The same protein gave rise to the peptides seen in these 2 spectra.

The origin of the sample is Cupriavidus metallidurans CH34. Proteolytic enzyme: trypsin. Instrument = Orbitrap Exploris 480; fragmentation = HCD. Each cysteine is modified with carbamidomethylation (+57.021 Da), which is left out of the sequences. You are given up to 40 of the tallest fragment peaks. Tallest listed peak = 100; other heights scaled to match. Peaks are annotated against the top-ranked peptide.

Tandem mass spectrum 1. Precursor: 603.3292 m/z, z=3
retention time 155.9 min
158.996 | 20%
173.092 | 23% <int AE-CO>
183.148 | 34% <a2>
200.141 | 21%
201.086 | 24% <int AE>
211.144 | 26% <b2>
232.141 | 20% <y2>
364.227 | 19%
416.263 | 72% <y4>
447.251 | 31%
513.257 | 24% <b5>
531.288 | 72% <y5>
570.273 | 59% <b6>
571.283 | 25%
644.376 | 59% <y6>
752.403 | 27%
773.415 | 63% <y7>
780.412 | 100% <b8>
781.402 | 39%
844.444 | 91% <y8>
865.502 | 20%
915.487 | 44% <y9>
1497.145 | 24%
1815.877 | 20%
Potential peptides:
1) PIACAGPLLAAEIDALGR: 99%

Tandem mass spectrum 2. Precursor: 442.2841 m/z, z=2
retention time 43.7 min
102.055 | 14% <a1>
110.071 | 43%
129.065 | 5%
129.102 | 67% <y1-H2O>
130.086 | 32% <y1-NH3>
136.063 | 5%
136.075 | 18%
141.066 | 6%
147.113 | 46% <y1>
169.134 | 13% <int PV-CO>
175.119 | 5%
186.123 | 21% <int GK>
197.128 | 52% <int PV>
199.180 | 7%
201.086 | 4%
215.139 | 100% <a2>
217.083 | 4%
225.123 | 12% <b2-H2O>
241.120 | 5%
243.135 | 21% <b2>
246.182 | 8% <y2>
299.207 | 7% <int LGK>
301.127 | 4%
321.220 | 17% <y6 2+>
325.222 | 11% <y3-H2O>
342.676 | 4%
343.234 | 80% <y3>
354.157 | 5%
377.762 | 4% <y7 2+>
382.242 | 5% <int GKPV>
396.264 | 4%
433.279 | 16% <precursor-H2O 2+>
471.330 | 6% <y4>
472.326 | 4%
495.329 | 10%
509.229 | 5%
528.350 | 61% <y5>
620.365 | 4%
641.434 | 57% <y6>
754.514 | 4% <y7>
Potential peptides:
1) ELLGKPVK: 99%

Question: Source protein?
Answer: Phosphoglycerate kinase (pgk2, Q1LR39).

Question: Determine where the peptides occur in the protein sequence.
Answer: ELLGKPVK (109-116), PIACAGPLLAAEIDALGR (185-202).

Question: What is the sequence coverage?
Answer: 26 out of 418 residues (6%).